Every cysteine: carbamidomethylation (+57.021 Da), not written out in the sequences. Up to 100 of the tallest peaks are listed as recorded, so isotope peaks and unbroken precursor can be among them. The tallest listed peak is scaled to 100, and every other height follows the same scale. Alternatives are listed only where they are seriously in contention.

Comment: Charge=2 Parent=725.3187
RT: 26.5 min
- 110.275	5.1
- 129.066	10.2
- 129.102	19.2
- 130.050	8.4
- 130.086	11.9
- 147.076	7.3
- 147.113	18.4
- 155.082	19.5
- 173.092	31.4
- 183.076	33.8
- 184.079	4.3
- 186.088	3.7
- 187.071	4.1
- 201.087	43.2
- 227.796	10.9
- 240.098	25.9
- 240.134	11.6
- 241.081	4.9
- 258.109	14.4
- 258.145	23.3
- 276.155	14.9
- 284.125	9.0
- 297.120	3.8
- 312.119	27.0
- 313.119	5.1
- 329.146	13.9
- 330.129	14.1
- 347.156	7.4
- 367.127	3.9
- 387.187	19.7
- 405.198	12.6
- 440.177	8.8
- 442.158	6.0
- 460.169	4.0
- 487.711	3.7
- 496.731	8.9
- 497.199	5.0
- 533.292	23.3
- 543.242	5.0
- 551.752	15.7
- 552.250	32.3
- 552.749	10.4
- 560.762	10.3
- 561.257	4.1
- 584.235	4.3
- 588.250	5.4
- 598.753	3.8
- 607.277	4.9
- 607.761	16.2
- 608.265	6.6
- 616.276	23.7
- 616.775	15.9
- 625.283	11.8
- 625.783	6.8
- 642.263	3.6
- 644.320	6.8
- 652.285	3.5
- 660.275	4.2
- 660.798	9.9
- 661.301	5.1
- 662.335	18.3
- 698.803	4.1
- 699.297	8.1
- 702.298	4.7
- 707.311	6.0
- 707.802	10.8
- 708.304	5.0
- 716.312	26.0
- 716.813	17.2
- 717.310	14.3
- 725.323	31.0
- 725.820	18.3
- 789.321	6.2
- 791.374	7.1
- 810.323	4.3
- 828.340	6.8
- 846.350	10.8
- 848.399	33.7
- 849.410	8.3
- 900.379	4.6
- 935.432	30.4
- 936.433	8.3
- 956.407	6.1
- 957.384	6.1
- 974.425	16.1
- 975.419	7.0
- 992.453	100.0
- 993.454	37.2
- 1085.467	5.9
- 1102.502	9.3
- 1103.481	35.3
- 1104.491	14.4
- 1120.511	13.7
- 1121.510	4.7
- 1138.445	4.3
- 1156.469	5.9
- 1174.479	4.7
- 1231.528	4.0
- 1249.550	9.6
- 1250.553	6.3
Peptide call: EAEQGSGEEKEEK (99%)
Modified residues: none
Theoretical neutral mass: 1448.6267 Da
Share of listed intensity explained: 76%
Backbone bonds with an ion: 12 of 12
Species: Mus musculus
Measured neutral mass: 1448.623 Da
Residues whose order the peaks leave open: none
Marked peaks: 147.113 = y(1), 276.155 = y(2), 405.198 = y(3), 533.292 = y(4), 662.335 = y(5), 791.374 = y(6), 848.399 = y(7), 935.432 = y(8), 992.453 = y(9), 496.731 = y(9)^2, 1120.511 = y(10), 560.762 = y(10)^2, 1249.550 = y(11), 625.283 = y(11)^2, 660.798 = y(12)^2, 201.087 = b(2), 330.129 = b(3), 1174.479 = b(11), 129.102 = y(1)-18, 130.086 = y(1)-17, 258.145 = y(2)-18, 387.187 = y(3)-18, 644.320 = y(5)-18, 1102.502 = y(10)-18, 1103.481 = y(10)-17, 551.752 = y(10)-18^2, 552.250 = y(10)-17^2, 616.276 = y(11)-18^2, 652.285 = y(12)-17^2, 183.076 = b(2)-18, 312.119 = b(3)-18, 440.177 = b(4)-18, 497.199 = b(5)-18, 584.235 = b(6)-18, 1156.469 = b(11)-18, 173.092 = a(2), 716.312 = parent-18^2, 725.323 = parent^2, 186.088 = QG internal, 187.071 = GE internal, 240.098 = EQ-18 internal, 258.109 = EQ internal, 329.146 = AEQ internal, 184.079 = b(2)-18 iso1, 552.749 = y(10)-17^2 iso1, 616.775 = y(11)-18^2 iso1, 625.783 = y(11)^2 iso1, 661.301 = y(12)^2 iso1, 716.813 = parent-18^2 iso1, 717.310 = parent-18^2 iso2, 725.820 = parent^2 iso1, 936.433 = y(8) iso1, 993.454 = y(9) iso1, 1104.491 = y(10)-17 iso1, 1121.510 = y(10) iso1, 1250.553 = y(11) iso1

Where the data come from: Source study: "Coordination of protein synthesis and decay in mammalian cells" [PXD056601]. Sample species: Mus musculus. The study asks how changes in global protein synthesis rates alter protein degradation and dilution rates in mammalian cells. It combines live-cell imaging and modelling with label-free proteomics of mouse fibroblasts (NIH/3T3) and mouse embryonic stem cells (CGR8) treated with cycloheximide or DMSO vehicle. The proteins underwent trypsin digestion. The spectra come from Orbitrap Exploris 480, and fragmentation was by HCD.